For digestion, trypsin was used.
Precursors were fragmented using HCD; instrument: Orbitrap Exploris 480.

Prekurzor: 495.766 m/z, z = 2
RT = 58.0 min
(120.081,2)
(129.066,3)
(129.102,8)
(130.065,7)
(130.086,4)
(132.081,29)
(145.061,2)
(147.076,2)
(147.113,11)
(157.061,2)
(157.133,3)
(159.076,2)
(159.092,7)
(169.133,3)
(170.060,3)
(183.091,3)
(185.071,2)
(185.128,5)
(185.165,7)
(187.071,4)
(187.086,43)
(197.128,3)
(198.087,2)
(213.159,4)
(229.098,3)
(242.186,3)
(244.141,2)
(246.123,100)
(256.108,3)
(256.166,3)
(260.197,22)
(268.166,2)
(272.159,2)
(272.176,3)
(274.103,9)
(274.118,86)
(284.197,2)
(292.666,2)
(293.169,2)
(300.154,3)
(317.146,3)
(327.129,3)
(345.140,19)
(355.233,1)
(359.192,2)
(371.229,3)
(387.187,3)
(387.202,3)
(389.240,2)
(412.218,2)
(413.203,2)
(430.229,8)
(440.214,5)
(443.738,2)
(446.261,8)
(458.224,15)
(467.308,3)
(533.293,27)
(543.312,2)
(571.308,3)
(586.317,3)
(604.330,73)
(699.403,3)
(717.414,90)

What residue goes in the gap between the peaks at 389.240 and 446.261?
The separation is 57.021, consistent with glycine (G) at residue mass 57.021.

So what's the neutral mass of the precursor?
Taking the proton mass 1.00728 off the m/z and then multiplying by 2 gives 989.517 Da.

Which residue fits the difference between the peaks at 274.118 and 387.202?
gap=113.084; residue=leucine or isoleucine (L/I); residue mass=113.084

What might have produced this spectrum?
SWIASGEIK
Probability: 99%
Other candidates: none found

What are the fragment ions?
a2 246.123; y7 717.414; b2 274.118; y6 604.330; y5 533.293; y2 260.197; int(ASGE) 345.140; y1 147.113; int(SGE) 274.103; y4 446.261; y1-H2O 129.102; imm. W 159.092; int(IA) 185.128; y1-NH3 130.086; int(GE) 187.071; int(GEI) 300.154; y7-H2O 699.403; int(IA-CO) 157.133; y3-H2O 371.229; y6-H2O 586.317; int(SGEI) 387.187; b2-H2O 256.108; b3 387.202; y2-H2O 242.186; int(SG) 145.061; int(AS) 159.076; y8-NH3++ 443.738; int(IAS) 272.159; y3 389.240

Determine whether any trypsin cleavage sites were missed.
No missed sites.